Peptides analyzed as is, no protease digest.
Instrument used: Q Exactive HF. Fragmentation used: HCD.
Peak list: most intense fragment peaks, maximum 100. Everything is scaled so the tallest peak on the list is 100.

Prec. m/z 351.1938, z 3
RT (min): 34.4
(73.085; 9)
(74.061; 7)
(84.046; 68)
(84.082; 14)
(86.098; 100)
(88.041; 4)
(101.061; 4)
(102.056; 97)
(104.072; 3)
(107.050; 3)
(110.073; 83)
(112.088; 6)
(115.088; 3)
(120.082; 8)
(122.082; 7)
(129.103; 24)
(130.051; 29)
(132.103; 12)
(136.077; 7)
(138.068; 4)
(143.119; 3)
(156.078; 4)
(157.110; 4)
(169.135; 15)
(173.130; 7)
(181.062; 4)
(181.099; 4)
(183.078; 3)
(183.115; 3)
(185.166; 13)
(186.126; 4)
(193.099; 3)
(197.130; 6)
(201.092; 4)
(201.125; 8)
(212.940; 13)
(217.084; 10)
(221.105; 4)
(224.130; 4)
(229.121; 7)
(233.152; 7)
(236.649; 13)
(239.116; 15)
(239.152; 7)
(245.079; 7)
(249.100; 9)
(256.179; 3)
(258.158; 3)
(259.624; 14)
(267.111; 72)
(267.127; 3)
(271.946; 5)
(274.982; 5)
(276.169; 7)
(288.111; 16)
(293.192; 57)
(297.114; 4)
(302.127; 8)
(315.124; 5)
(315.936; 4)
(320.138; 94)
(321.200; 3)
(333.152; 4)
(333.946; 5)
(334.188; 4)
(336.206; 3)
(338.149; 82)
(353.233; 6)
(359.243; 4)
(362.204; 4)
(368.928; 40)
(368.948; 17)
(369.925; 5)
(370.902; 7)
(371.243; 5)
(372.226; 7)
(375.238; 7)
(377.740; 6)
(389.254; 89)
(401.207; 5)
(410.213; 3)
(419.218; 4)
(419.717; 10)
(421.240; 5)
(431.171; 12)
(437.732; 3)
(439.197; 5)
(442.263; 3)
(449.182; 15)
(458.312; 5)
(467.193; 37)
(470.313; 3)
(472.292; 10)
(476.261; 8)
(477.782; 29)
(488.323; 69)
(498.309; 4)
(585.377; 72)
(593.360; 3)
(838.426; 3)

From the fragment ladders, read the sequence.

With a charge of 3+, the precursor at m/z 351.1938 amounts to 1050.560 Da as a neutral molecule.

y ions, from the C-terminus, starting at water plus a proton (19.018):
y1 132.103: +113.085 = L/I
y2 233.152: +101.049 = T
y3 389.254: +156.102 = R
y4 488.323: +99.069 = V
y5 585.377: +97.054 = P
Delta (MH+ - last y): 466.19 = a gap, left open

b ladder from the N-terminus, baseline proton = 1.007:
b2 267.111: +266.104 = a gap that could be E + H
b3 338.149: +71.038 = A
b4 467.193: +129.044 = E

These steps get as far as (266.104 Da)AEPVRTL, leaving the gaps open. Read L as L or I.

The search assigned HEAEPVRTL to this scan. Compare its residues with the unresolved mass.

The gap of 266.104 is HE, calculated 266.102.
Peptide mass: 1050.546 Da (calculated).

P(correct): 0.99
Assignments:
132.103  y1
233.152  y2
389.254  y3
488.323  y4
585.377  y5
293.192  y5^2
267.111  b2
338.149  b3
467.193  b4
410.213  b7^2
371.243  y3-H2O
372.226  y3-NH3
186.126  y3-H2O^2
470.313  y4-H2O
249.100  b2-H2O
320.138  b3-H2O
449.182  b4-H2O
401.207  b7-H2O^2
239.116  a2
439.197  a4
169.135  int. PV-CO
183.078  int. EA-H2O
197.130  int. PV
201.092  int. EA
256.179  int. VR
258.158  int. RT
353.233  int. PVR
74.061  imm(T)
84.046  imm(E-H2O)
86.098  imm(L/I)
102.056  imm(E)
110.073  imm(H)
112.088  imm(R-NH3)